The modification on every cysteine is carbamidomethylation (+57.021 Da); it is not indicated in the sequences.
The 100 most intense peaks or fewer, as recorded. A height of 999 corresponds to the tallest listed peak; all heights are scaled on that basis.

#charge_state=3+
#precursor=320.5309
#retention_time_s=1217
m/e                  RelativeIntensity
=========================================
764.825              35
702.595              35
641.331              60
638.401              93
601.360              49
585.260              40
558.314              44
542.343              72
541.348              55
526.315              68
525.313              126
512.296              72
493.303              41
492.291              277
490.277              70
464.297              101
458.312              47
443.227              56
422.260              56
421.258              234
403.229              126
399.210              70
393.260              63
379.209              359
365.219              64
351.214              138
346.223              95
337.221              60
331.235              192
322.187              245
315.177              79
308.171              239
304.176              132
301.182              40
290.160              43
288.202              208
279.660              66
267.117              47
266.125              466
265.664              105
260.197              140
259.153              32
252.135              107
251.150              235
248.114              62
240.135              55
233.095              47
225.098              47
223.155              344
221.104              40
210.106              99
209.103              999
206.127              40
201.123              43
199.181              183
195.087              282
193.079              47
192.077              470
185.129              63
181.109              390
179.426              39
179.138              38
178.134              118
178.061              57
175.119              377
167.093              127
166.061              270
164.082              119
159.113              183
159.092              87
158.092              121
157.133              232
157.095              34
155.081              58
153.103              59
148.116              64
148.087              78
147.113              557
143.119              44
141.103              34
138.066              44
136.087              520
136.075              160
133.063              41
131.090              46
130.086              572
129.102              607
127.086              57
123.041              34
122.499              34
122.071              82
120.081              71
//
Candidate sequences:
1) AHLLGHAIK, 99%
PTMs: none; Molecular formula: C44H74N14O10; Calculated monoisotopic mass: 958.5712 Da; Precursor mass error: -0.4 ppm; Backbone bonds with an ion: 7 of 8; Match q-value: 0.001; Protein match: Threonine--tRNA ligase (thrS, B4ETK6); Protein positions: 76-84; Neutral mass: 958.571 Da; Stretches of unproven order: A1-H2
Peak identities: y1-18 129.10 | y1-17 130.09 | y1-17 iso1 131.09 | y1 147.11 | y1 iso1 148.12 | a2 181.11 | b2 209.10 | b2 iso1 210.11 | y2 260.20 | internal GHA 266.13 | b3-18 304.18 | internal LGH 308.17 | b6^2+ 315.18 | b3 322.19 | y3 331.24 | internal LGHA 379.21 | internal HLLG 421.26 | internal HLLG iso1 422.26 | a5 464.30 | b5 492.29 | y5 525.31 | y5 iso1 526.32 | y6 638.40

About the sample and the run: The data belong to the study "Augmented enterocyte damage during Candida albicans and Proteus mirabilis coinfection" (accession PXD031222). Species in the dataset: Candida albicans and Proteus mirabilis HI4320. Sample conditions: strain: HI4320; medium: KBM cell culture medium; treatment: none (unconditioned medium); time: 5 h. The peptides result from digestion with trypsin. MS used: Q Exactive HF.